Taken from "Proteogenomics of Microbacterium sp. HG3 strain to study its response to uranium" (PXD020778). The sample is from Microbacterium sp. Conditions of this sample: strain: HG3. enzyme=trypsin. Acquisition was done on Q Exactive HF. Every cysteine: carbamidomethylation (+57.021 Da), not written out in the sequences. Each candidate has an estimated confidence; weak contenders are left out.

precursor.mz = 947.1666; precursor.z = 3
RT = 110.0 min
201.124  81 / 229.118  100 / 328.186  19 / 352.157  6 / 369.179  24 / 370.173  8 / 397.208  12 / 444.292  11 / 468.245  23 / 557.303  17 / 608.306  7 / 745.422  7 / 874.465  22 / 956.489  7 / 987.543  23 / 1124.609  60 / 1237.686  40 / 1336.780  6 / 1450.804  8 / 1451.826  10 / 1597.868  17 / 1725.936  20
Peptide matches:
* DLVSAASAAGTGIGAFNVIHLETAEGLVR - 90%
Formula: C124H203N35O41; Precursor error: -3.4 ppm; Neutral mass: 2838.478 Da
What each peak is: 201.124 -> a2, 229.118 -> b2, 328.186 -> b3, 397.208 -> b4-H2O, 444.292 -> y4, 468.245 -> b5-H2O, 557.303 -> b6, 745.422 -> y7, 874.465 -> y8, 987.543 -> y9, 1124.609 -> y10, 1237.686 -> y11, 1336.780 -> y12, 1450.804 -> y13, 1597.868 -> y14, 1725.936 -> y16